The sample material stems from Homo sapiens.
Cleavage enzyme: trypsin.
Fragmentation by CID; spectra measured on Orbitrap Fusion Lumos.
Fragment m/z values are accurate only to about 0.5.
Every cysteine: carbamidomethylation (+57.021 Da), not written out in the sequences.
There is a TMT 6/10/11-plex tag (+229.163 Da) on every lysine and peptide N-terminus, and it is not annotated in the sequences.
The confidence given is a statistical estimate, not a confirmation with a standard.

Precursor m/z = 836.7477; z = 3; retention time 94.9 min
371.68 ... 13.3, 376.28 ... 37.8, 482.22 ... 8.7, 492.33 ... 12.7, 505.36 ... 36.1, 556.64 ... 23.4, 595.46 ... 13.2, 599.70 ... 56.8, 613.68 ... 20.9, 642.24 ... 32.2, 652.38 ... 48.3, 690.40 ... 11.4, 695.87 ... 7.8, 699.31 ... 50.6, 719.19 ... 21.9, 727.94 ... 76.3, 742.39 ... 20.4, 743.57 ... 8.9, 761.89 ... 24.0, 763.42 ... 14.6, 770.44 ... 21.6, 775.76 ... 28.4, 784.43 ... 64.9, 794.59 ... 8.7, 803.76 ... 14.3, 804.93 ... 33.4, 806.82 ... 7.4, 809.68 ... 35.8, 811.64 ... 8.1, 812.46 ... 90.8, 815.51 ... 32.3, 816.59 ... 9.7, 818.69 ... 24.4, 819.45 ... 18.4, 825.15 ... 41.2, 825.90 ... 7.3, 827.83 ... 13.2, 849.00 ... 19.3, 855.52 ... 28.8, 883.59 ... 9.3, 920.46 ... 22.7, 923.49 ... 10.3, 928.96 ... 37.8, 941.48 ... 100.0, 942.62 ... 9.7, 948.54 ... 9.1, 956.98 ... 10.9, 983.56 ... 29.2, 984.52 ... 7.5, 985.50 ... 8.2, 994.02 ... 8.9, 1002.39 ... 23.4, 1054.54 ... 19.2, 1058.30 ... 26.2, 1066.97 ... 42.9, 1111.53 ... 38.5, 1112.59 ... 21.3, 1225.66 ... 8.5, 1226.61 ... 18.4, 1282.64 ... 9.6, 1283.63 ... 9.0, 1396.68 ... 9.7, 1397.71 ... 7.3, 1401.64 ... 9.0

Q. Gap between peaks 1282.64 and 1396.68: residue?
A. Gap 114.04: asparagine (N), residue mass 114.04.

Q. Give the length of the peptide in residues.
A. Residue count: 17.

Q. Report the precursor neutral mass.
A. The calculation (m/z − 1.00728) × 3 returns 2507.221 Da.

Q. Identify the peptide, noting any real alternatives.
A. HDIM(+15.99)IQENGNGLECFEK, confident

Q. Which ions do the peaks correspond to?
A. {"376.28": "y1+", "505.36": "y2+", "652.38": "y3+", "812.46": "y4+", "941.48": "y5+", "1054.54": "y6+", "1111.53": "y7+", "1225.66": "y8+", "1282.64": "y9+", "1396.68": "y10+", "763.42": "y11++", "827.83": "y12++", "482.22": "b2+", "595.46": "b3+", "742.39": "b4+", "371.68": "b4++", "855.52": "b5+", "983.56": "b6+", "492.33": "b6++", "1226.61": "b8+", "1397.71": "b10+", "727.94": "b11++", "784.43": "b12++", "849.00": "b13++", "928.96": "b14++", "1002.39": "b15++", "1066.97": "b16++", "923.49": "y5-H2O+", "948.54": "y14-H2O++", "613.68": "y8++ or b8++", "642.24": "b9++ or y9++", "699.31": "b10++ or y10++", "743.57": "b4+ 13C", "942.62": "y5+ 13C", "984.52": "b6+ 13C"}

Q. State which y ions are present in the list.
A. y1, y2, y3, y4, y5, y6, y7, y8, y9, y10, y11 and y12.

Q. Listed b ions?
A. b2, b3, b4, b5, b6, b8, b10, b11, b12, b13, b14, b15 and b16.

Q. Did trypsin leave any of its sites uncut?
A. None were missed.

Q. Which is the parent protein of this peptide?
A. Amidophosphoribosyltransferase (PPAT, Q06203), residues 483 to 499.